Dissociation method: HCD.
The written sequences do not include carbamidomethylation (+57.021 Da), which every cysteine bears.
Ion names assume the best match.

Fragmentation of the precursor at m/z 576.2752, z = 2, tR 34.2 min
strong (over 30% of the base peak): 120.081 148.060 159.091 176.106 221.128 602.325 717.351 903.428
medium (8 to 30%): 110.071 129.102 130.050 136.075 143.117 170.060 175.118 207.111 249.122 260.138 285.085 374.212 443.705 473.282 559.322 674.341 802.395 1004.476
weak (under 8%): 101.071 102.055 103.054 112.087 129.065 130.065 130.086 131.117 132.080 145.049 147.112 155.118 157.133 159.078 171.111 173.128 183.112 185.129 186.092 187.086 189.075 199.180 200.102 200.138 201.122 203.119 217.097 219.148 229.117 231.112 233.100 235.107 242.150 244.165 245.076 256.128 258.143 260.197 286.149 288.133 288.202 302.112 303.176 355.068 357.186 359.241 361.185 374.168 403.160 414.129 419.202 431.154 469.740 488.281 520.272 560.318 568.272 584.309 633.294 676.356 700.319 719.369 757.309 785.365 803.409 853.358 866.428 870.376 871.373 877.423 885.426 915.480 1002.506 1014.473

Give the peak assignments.
* 175.118 = y1
* 303.176 = y2
* 374.212 = y3
* 473.282 = y4
* 602.325 = y5
* 717.351 = y6
* 903.428 = y7
* 1004.476 = y8
* 249.122 = b2
* 286.149 = y2-NH3
* 357.186 = y3-NH3
* 584.309 = y5-H2O
* 700.319 = y6-NH3
* 885.426 = y7-H2O
* 443.705 = y7-NH3++
* 231.112 = b2-H2O
* 221.128 = a2
* 143.117 = internal VA-CO
* 171.111 = internal VA
* 200.102 = internal AQ
* 201.122 = internal EV-CO
* 229.117 = internal EV
* 245.076 = internal DE
* 260.138 = internal TW-CO
* 288.133 = internal TW
* 302.112 = internal WD
* 403.160 = internal TWD
* 431.154 = internal WDE
* 101.071 = immonium Q
* 102.055 = immonium E
* 112.087 = immonium R-NH3
* 120.081 = immonium F
* 159.091 = immonium W

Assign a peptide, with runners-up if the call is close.
FTWDEVAQR
P(correct): 99%

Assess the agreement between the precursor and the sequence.
A theoretical m/z of 576.2776 puts the error at -4.2 ppm.

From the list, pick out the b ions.
b2.

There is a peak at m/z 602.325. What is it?
You are looking at y5 at m/z 602.325, which corresponds to the last 5 residues (EVAQR), charge 1+.

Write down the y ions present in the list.
y1, y2, y3, y4, y5, y6, y7 and y8.